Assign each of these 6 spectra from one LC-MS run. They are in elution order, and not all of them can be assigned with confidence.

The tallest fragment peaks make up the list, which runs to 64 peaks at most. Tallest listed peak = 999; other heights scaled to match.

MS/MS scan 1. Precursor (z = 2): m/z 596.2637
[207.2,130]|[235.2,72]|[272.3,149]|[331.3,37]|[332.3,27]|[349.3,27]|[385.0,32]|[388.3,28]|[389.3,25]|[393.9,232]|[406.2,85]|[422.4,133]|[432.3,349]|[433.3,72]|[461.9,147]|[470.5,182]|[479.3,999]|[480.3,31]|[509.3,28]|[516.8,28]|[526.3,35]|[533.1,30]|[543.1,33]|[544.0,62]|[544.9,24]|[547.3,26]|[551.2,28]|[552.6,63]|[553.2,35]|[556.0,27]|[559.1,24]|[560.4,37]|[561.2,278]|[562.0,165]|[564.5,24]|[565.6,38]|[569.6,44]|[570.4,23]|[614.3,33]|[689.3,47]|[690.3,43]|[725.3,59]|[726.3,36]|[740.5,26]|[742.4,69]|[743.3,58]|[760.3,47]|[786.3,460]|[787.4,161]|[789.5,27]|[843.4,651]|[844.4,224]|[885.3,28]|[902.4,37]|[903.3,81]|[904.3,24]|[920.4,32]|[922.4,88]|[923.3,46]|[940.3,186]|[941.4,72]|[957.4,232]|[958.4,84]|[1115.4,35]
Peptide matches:
  SFNGPQEC[Carbamidomethyl]PR - confident
Fragment annotation:
- a2, 207.2
- b2, 235.2
- y2, 272.3
- b3-H2O, 331.3
- b3, 349.3
- b4-H2O, 388.3
- y6++, 393.9
- b4, 406.2
- y7++, 422.4
- y3, 432.3
- y3 iso1, 433.3
- y8++, 479.3
- y4, 561.2
- b6-NH3, 614.3
- y5, 689.3
- b7-H2O, 742.4
- b7, 760.3
- y6, 786.3
- y6 iso1, 787.4
- y7, 843.4
- y7 iso1, 844.4
- b8-H2O, 902.4
- b8-NH3, 903.3
- b8-NH3 iso1, 904.3
- b8, 920.4
- y8-NH3, 940.3
- y8-NH3 iso1, 941.4
- y8, 957.4
- y8 iso1, 958.4

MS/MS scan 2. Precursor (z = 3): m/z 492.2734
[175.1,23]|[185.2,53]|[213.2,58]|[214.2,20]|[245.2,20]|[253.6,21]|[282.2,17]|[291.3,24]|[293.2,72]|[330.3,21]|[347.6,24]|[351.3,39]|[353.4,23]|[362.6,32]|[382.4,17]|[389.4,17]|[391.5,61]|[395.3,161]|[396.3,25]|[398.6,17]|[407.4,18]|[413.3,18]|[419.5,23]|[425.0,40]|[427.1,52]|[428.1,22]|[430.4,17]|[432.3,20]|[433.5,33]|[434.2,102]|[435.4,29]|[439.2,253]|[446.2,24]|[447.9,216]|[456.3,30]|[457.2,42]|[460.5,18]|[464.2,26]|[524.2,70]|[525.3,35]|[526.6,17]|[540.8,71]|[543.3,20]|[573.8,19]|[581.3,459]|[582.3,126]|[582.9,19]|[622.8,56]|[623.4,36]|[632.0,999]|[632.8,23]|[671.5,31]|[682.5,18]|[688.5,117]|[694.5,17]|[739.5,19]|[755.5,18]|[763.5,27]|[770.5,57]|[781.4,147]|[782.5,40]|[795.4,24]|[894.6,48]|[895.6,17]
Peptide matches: no confident match

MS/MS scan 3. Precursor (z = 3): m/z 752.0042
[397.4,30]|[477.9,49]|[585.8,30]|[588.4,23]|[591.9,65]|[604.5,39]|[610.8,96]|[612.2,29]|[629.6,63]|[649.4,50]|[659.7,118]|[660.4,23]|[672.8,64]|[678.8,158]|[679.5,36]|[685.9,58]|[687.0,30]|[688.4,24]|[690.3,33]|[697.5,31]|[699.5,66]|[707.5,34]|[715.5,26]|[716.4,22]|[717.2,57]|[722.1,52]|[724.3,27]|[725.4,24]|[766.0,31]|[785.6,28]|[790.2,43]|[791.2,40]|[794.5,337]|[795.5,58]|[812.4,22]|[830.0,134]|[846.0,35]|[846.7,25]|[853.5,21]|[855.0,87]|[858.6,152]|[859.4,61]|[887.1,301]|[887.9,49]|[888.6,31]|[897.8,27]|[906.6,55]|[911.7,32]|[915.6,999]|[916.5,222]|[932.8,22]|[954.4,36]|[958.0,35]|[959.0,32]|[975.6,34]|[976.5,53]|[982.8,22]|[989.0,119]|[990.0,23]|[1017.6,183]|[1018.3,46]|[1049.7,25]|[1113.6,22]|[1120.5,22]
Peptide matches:
  GYGFGGGAGC[Carbamidomethyl]LSTDTGAHLNRE[Carbamidomethyl] - tentative
  GYGFGGGAGC[Carbamidomethyl]LSTDTGAH[Carbamidomethyl]LNRE - doubtful
The doubt is over which residue is modified.
Fragment annotation, taking the likeliest candidate:
- y4, 588.4
- y18+++, 610.8
- y19+++, 659.7
- y20+++, 678.8
- y12++, 685.9
- b9, 724.3
- y14++, 794.5
- y15++, 830.0
- y7, 853.5
- y16++, 858.6
- y17++, 887.1
- y18++, 915.6
- y8, 954.4
- y19++, 989.0
- y20++, 1017.6

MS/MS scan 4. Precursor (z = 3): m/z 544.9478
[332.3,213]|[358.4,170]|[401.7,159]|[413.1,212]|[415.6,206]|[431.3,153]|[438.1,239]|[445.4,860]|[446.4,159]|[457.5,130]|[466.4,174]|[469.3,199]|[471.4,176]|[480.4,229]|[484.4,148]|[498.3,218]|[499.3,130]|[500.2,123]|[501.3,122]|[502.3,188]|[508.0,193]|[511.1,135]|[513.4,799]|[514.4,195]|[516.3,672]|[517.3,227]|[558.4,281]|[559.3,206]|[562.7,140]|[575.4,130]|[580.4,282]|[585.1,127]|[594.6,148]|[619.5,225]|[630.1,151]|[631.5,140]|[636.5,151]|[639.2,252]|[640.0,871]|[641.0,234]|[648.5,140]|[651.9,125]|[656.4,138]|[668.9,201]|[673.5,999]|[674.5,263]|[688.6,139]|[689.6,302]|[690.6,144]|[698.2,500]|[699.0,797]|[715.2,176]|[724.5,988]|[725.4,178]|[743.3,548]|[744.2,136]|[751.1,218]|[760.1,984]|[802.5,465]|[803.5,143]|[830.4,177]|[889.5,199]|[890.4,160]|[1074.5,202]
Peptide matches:
  IAKEDWSEDILNAK at M+1 - confident
Fragment annotation:
- y3, 332.3
- y4, 445.4
- y4 iso1, 446.4
- b8-H2O++, 471.4
- b8++, 480.4
- y5, 558.4
- b10++, 594.6
- y6-NH3, 656.4
- y6, 673.5
- y6 iso1, 674.5
- b12-H2O++, 699.0
- y12++, 724.5
- b13++, 743.3
- y13++, 760.1
- y7, 802.5
- y7 iso1, 803.5
- b7, 830.4
- y8, 889.5
- b9, 1074.5

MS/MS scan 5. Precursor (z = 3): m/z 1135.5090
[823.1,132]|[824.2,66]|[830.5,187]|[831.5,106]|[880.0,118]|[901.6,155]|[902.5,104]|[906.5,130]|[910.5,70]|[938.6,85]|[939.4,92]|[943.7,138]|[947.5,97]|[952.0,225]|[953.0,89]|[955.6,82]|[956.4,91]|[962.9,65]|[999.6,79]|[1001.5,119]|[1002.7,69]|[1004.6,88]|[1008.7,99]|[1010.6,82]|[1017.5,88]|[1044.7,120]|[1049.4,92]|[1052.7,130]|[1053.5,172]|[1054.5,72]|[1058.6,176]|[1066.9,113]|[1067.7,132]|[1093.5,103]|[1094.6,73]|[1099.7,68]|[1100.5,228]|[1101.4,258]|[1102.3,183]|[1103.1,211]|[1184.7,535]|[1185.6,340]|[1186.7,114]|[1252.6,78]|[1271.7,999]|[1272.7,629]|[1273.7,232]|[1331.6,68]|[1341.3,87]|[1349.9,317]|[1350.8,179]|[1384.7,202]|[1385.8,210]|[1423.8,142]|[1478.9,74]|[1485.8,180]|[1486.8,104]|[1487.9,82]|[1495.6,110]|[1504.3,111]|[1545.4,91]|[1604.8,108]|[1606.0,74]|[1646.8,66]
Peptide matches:
  VPSDC[Carbamidomethyl]FPVC[Carbamidomethyl]HNSEDN[Deamidated]C[Carbamidomethyl]TISGPEASIEALVAK - doubtful
  VPSDC[Carbamidomethyl]FPVC[Carbamidomethyl]HN[Deamidated]SEDNC[Carbamidomethyl]TISGPEASIEALVAK - doubtful
The doubt is over which residue is modified.
Fragment annotation, taking the likeliest candidate:
- y8, 830.5
- y8 iso1, 831.5
- y9, 901.6
- y9 iso1, 902.5
- y18++, 938.6
- b18-H2O++, 1058.6
- b18++, 1067.7
- y12, 1184.7
- y12 iso1, 1185.6
- y13, 1271.7
- y13 iso1, 1272.7
- b24++, 1331.6
- y25++, 1349.9
- y14, 1384.7
- y14 iso1, 1385.8
- y26++, 1423.8
- y15, 1485.8
- y15 iso1, 1486.8
- y29++, 1604.8

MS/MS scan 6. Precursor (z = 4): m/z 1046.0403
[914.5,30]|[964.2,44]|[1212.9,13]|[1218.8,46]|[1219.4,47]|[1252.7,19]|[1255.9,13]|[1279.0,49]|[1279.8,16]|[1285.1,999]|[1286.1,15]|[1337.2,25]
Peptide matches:
  ATGVPTPEIYWLLNGHSSIDDSEAELSNNFLILHSVLK at M+1 - tentative
Fragment annotation:
- y32+++, 1218.8
- y23++, 1285.1

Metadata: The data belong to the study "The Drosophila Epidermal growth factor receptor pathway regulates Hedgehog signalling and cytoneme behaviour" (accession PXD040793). The sample was obtained from Drosophila melanogaster. Recorded for this sample: material: whole larvae; genotype: act-Gal4, Gal80ts > UAS-Ihog-RFP; treatment: RFP-Trap pull-down of Ihog-RFP; time: 18 h transgene expression; extract: RFP-Trap immunoprecipitate. Cleaved with trypsin. Which instrument and fragmentation? LTQ Orbitrap Velos and CID. Fragment m/z values are accurate only to about 0.5.